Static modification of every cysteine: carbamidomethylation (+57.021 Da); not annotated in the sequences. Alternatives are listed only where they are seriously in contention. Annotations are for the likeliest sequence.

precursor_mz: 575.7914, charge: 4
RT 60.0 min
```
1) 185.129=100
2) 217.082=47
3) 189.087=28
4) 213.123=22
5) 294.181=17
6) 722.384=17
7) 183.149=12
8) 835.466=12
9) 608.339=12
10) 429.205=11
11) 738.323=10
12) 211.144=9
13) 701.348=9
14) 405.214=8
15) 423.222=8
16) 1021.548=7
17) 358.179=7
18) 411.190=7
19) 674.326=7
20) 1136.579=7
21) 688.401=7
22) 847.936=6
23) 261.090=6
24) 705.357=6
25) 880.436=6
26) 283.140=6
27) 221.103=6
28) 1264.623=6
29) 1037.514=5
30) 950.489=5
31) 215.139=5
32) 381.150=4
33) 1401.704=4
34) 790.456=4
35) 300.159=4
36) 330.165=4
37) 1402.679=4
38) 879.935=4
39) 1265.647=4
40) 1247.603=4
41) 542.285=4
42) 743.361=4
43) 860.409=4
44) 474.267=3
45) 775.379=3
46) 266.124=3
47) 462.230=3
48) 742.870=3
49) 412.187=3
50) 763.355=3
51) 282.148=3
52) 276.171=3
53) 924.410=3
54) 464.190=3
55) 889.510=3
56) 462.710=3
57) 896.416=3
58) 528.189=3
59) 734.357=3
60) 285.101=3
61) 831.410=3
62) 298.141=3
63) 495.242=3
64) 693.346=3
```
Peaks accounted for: 294.181 is y2 +FK, 423.222 is y3 +E, 608.339 is y5 +GK, 722.384 is y6 +N, 835.466 is y7 +L, 1021.548 is y8 +W, 1136.579 is y9 +D, 1264.623 is y10 +Q, 1401.704 is y11 +H, 701.348 is y11++, 831.410 is y13++ +IM(ox), 879.935 is y14++ +P, 213.123 is b2 +(+26)-SV, 300.159 is b3 +S, 429.205 is b4 +E, 542.285 is b5 +L, 276.171 is y2-H2O, 405.214 is y3-H2O, 705.357 is y6-NH3, 1247.603 is y10-NH3, 847.936 is y14-CH4SO++, 282.148 is b3-H2O, 411.190 is b4-H2O, 185.129 is a2, 183.149 is int LP-CO, 189.087 is int SE-CO, 211.144 is int LP, 217.082 is int SE, 266.124 is int HQ, 285.101 is int M(ox)H, 330.165 is int SEL, 358.179 is int PIM(ox), 381.150 is int HQD, 495.242 is int PIM(ox)H, 528.189 is int M(ox)HQD, 738.323 is int PIM(ox)HQD, 880.436 is y14++ isotope
Assignment: (+26)-SVSELPIM(ox)HQDWLNGKEFK, favoured
Precursor neutral mass: 2299.136 Da

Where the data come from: Protease for the digest: trypsin. For these measurements the instrument was Q Exactive and fragmentation was done by HCD.